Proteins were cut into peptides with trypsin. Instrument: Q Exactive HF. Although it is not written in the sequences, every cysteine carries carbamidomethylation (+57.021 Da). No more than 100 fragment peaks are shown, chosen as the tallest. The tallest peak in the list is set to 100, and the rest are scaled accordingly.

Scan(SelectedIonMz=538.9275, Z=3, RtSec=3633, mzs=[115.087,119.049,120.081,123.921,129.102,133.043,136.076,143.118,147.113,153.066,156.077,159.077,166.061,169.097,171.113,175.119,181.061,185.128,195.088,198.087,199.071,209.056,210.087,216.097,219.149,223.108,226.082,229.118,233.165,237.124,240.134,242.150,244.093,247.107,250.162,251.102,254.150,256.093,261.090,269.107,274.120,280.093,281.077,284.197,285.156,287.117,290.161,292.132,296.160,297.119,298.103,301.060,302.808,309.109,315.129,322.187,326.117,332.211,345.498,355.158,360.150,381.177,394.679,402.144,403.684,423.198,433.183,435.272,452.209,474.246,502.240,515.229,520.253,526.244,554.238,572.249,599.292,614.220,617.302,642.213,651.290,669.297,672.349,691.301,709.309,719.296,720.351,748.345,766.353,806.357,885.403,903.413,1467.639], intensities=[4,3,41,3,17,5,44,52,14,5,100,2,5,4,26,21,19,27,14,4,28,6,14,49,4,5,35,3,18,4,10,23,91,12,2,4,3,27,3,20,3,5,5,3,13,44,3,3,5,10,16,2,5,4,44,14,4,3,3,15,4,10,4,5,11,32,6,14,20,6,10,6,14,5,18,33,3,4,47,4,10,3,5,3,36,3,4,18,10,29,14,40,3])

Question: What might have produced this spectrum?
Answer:
1. NEALGLNPPHGLDMH: very strong

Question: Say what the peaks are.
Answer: 143.12 (int(LG-CO)), 156.08 (y1), 171.11 (int(LG)), 185.13 (int(AL)), 195.09 (int(HG)), 216.10 (a2), 226.08 (b2-H2O), 229.12 (int(LD)), 242.15 (int(ALG)), 244.09 (b2), 269.11 (y2-H2O), 284.20 (int(LGL)), 285.16 (int(GLN)), 287.12 (y2), 297.12 (b3-H2O), 298.10 (b3-NH3), 315.13 (b3), 355.16 (y6++), 394.68 (y7-H2O++), 402.14 (y3), 403.68 (y7++), 423.20 (int(HGLD)), 452.21 (y8++), 515.23 (y4), 520.25 (int(PHGLD)), 554.24 (y5-H2O), 572.25 (y5), 617.30 (int(PPHGLD)), 651.29 (int(PHGLDM)), 691.30 (y6-H2O), 709.31 (y6), 806.36 (y7), 885.40 (y8-H2O), 903.41 (y8)